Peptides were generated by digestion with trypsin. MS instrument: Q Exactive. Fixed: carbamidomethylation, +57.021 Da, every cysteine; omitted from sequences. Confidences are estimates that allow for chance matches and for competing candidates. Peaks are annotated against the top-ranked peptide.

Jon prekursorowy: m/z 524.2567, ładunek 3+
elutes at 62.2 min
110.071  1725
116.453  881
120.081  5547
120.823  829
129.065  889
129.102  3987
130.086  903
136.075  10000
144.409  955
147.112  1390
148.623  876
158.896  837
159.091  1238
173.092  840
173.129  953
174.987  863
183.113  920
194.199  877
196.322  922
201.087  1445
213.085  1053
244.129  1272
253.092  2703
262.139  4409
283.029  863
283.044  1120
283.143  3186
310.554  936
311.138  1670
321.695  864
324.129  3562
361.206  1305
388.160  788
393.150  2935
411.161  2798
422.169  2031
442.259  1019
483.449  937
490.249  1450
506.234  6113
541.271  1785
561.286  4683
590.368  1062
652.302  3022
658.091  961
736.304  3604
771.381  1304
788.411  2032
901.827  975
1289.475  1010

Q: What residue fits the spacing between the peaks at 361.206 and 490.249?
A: Observed 129.043, residue mass 129.043, matched to glutamate (E).

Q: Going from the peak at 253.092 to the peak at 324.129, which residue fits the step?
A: Delta = 71.037; match: alanine (A) (residue mass 71.037).

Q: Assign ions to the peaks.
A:
y(1)+ 147.11
y(2)+ 262.14
y(3)+ 361.21
y(4)+ 490.25
y(5)+ 561.29
y(7)+ 788.41
b(2)+ 253.09
b(3)+ 324.13
b(4)+ 411.16
b(6)+ 652.30
y(1)-H2O+ 129.10
y(1)-NH3+ 130.09
y(2)-H2O+ 244.13
y(7)-NH3+ 771.38
b(4)-H2O+ 393.15
b(5)-H2O+ 506.23
internal AE-CO 173.09
internal AE 201.09
imm. H 110.07

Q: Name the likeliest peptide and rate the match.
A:
1) DHASIQMNIAEVDK [99%]

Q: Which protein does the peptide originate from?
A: 40S ribosomal protein S21 (RPS21, A0A671U2A1), residues 28 to 41.

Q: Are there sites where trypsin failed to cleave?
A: It has none.

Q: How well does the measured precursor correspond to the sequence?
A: From the calculated m/z, 524.2558, an error of +1.6 ppm follows.

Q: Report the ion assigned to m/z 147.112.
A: Identity of m/z 147.112: y(1)+ - the last residue (K), charge 1+.